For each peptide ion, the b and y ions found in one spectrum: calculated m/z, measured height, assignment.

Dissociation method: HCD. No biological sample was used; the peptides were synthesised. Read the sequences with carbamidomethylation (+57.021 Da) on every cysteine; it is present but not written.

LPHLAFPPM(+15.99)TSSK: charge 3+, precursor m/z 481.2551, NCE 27
147.113=3 (y1)
211.144=2 (b2)
234.145=3 (y2)
266.666=2 (b5(2+))
321.177=2 (y3)
333.660=7 (y6(2+))
340.200=4 (b6(2+))
348.203=5 (b3)
382.186=100 (y7(2+))
388.726=16 (b7(2+))
422.225=11 (y4)
437.253=4 (b8(2+))
455.721=3 (y8(2+))
461.287=4 (b4)
532.324=21 (b5)
569.260=11 (y5)
616.311=3 (y11(2+))
664.837=5 (y12(2+))
666.313=99 (y6)
679.393=77 (b6)
763.365=29 (y7)
981.471=1 (y9)

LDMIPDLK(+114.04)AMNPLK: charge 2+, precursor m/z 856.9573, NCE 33
147.113=5 (y1)
229.118=27 (b2)
260.197=3 (y2)
357.250=9 (y3)
360.159=49 (b3)
471.293=5 (y4)
473.243=3 (b4)
514.800=2 (y8(2+))
602.333=7 (y5)
620.840=45 (y10(2+))
673.370=11 (y6)
677.382=4 (y11(2+))
915.508=8 (y7)
1028.592=10 (y8)
1143.619=6 (y9)
1240.672=100 (y10)
1353.756=2 (y11)

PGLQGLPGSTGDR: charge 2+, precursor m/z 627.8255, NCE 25
155.081=7 (b2)
175.119=5 (y1)
268.166=11 (b3)
396.224=18 (b4)
448.215=2 (y4)
453.246=5 (b5)
494.246=2 (y10(2+))
550.788=3 (y11(2+))
566.330=35 (b6)
592.269=3 (y6)
663.382=1 (b7)
689.321=100 (y7)
802.405=7 (y8)
859.427=32 (y9)
987.485=14 (y10)
1080.532=3 (b12)
1100.569=2 (y11)
1157.591=5 (y12)

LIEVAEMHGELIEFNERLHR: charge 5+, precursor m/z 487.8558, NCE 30
175.119=20 (y1)
227.175=22 (b2)
291.185=4 (y4(2+))
312.178=2 (y2)
355.706=3 (y5(2+))
356.218=10 (b3)
412.728=14 (y6(2+))
425.262=2 (y3)
455.286=1 (b4)
486.262=54 (y7(2+))
550.783=100 (y8(2+))
555.268=5 (b10(2+))
594.302=5 (y14(3+))
607.325=14 (y9(2+))
637.316=4 (y15(3+))
660.995=18 (y16(3+))
663.867=5 (y10(2+))
694.018=5 (y17(3+))
728.389=4 (y11(2+))
756.900=22 (y12(2+))
825.429=6 (y13(2+))
890.949=2 (y14(2+))
1109.530=11 (b10)
1222.614=4 (b11)

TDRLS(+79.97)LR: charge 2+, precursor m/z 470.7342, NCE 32
175.119=100 (y1)
217.082=18 (b2)
288.203=78 (y2)
373.183=29 (b3)
486.267=7 (b4)

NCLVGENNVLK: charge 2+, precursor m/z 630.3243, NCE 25
147.113=6 (y1)
260.197=8 (y2)
275.081=77 (b2)
359.265=1 (y3)
388.165=73 (b3)
473.308=2 (y4)
487.233=20 (b4)
544.255=1 (b5)
573.303=8 (y10(2+))
587.351=7 (y5)
716.394=7 (y6)
773.415=100 (y7)
872.484=71 (y8)
985.568=47 (y9)
1000.452=2 (b9)
1113.536=1 (b10)

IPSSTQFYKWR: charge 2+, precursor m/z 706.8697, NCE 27
175.119=3 (y1)
211.144=4 (b2)
298.176=2 (b3)
361.198=4 (y2)
489.293=2 (y3)
558.285=3 (y8(2+))
601.801=8 (y9(2+))
614.314=1 (b6)
650.328=100 (y10(2+))
652.357=4 (y4)
799.425=5 (y5)
927.484=4 (y6)
1028.531=4 (y7)
1115.563=4 (y8)
1202.595=14 (y9)
1299.648=4 (y10)

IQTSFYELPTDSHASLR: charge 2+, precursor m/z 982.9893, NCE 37
175.119=13 (y1)
242.150=30 (b2)
343.198=6 (b3)
375.235=5 (y3)
446.272=9 (y4)
492.249=3 (y9(2+))
583.331=6 (y5)
670.363=60 (y6)
785.390=6 (y7)
886.438=5 (y8)
983.490=100 (y9)
1079.541=2 (b9)
1096.575=28 (y10)
1225.617=17 (y11)
1388.680=19 (y12)
1535.749=5 (y13)
1622.781=5 (y14)
1723.829=7 (y15)